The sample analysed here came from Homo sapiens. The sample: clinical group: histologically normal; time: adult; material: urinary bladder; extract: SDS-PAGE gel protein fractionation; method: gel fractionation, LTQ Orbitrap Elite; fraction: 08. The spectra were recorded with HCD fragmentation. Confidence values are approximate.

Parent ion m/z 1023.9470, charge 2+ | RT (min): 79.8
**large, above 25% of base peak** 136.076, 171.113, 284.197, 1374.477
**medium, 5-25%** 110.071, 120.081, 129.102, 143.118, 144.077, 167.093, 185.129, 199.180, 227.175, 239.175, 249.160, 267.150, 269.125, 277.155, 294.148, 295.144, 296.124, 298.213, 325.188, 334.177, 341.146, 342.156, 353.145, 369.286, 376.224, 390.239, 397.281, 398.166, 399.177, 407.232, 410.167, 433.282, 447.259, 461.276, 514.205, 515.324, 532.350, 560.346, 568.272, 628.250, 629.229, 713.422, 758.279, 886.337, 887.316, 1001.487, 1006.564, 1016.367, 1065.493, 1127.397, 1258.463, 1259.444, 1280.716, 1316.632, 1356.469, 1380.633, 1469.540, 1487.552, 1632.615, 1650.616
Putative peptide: VALLYLDNEEEEN[+0.9840]DGHW
ID confidence: 0.99
Close rivals: none
Calculated mass: 2045.8854 Da; Mass error: -2.9 ppm; Share of listed intensity explained: 64%; Cleavages seen: 13 of 16; From protein: Synemin (SYNM, O15061); Position in protein: 1548-1564; Neutral mass: 2045.879 Da; Stretches of unproven order: V1-A2, N8-E9, H16-W17
Assignments:
110.07,H immonium
136.08,Y immonium
143.12,a2
171.11,b2
185.13,int AL
199.18,int LL-28
227.18,int LL
249.16,int LY-28
277.16,int LY
284.20,b3
298.21,int ALL
342.16,y2
369.29,a4
390.24,int LLY
397.28,b4
399.18,y3
461.28,int ALLY
514.21,y4
532.35,a5
560.35,b5
629.23,y5
758.28,y6
887.32,y7
1016.37,y8
1127.40,y9-18
1259.44,y10
1356.47,y11-18
1374.48,y11
1469.54,y12-18
1487.55,y12
1632.62,y13-18
1650.62,y13